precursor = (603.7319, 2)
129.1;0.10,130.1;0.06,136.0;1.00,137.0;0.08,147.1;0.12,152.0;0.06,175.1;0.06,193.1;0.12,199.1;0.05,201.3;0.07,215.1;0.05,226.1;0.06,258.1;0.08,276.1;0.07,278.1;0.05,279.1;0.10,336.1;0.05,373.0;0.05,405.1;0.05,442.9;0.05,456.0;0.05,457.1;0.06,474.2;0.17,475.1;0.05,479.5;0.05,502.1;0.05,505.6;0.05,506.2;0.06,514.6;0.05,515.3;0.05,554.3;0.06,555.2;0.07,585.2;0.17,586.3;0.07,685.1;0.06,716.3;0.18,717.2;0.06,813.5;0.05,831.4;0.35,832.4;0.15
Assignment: GGYDLES[Phospho]EEK
P(correct): 99%
Monoisotopic mass: 1205.4489 Da
Precursor error: +0.3 ppm
Intensity explained: 60%
Bond coverage: 5 of 9
From protein: Proheparin-binding EGF-like growth factor (Hbegf, Q06186)
Protein's organism: Mus musculus
Observed mass: 1205.449 Da
Fragment matches:
129.1 y1-H2O
136.0 imm(Y)
147.1 y1
258.1 y2-H2O
276.1 y2
278.1 b3
405.1 y3
474.2 y4-H3PO4
475.1 y4-H3PO4 isotope
506.2 b5
716.3 y6-H3PO4
717.2 y6-H3PO4 isotope
831.4 y7-H3PO4
832.4 y7-H3PO4 isotope

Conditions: Sample: Mus musculus. Sample conditions: material: endothelial cells; extract: phosphopeptide enrichment, TiO2. Acquired on Orbitrap Fusion Lumos. Fragments were measured at unit resolution, so match them within 0.5 m/z.